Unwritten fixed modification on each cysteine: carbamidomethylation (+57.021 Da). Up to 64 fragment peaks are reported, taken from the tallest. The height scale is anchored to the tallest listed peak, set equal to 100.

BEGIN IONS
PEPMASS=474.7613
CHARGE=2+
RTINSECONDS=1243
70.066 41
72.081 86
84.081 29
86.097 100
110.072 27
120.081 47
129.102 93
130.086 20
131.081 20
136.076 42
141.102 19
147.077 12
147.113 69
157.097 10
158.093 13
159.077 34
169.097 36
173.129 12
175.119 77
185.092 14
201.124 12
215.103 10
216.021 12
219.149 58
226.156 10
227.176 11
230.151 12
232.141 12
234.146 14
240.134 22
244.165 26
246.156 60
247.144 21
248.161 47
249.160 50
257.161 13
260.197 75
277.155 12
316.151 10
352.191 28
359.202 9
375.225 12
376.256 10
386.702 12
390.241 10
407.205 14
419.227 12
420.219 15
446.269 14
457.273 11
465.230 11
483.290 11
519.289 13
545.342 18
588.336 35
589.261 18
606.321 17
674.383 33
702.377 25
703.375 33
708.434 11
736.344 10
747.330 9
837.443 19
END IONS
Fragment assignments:
m/z 147.113: y1
m/z 376.256: y3
m/z 588.336: y5
m/z 702.377: y6
m/z 247.144: b2
m/z 129.102: y1-18
m/z 130.086: y1-17
m/z 219.149: a2
m/z 70.066: Imm-P
m/z 72.081: Imm-V
m/z 84.081: Imm-K-17
m/z 120.081: Imm-F
Sequence: VFNPDTKK
Assignment confidence: fairly high
Next best: none in contention
Chemical formula: C43H69N11O13
Calculated monoisotopic mass: 947.5076 Da
Error: +0.4 ppm
Matched intensity: 31%
Measured neutral mass: 947.508 Da
Residues whose order the peaks leave open: V1-F2, P4-D5, T6-K7

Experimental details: The sample comes from Ectocarpus siliculosus. The sample: strain: Ec32; material: histones from isolated nuclei; extract: acid-extracted histones, SDS-PAGE gel band, protease digest. Protein digestion was performed with trypsin. Measured on Q Exactive HF-X (HCD).